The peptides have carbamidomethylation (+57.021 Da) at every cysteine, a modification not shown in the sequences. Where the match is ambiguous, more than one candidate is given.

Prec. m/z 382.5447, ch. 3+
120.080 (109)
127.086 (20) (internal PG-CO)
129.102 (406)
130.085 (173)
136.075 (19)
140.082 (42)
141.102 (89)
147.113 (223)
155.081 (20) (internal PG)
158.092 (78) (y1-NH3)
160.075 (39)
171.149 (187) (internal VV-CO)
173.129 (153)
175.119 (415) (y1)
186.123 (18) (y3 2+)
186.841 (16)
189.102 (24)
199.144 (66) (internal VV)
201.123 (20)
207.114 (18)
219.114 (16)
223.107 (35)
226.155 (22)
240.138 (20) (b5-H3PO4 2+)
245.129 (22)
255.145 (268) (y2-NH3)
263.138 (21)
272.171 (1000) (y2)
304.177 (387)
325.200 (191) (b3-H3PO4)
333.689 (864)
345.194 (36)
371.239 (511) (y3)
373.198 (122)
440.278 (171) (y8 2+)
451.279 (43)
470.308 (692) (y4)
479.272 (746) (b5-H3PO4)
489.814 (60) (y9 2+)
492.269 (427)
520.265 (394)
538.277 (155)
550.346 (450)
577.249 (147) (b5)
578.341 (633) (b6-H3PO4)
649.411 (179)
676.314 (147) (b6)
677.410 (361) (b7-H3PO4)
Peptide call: S(ph)VRPGVVVPR (confidence 0.99)
Calculated mass: 1144.6118 Da | Share of listed intensity explained: 56% | Bonds covered: 7 of 9 | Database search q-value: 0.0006 | From protein: Ankyrin repeat domain-containing protein 33B (ANKRD33B, A6NCL7) | Residues the ladder does not order: R3-G5

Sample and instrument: Organism: Homo sapiens. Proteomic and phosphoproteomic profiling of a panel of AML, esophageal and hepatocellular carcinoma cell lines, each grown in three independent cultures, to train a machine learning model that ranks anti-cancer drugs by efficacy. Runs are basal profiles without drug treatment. Sample details: material: cancer cell line. Peptides were generated by digestion with trypsin. Source instrument: Q Exactive Plus.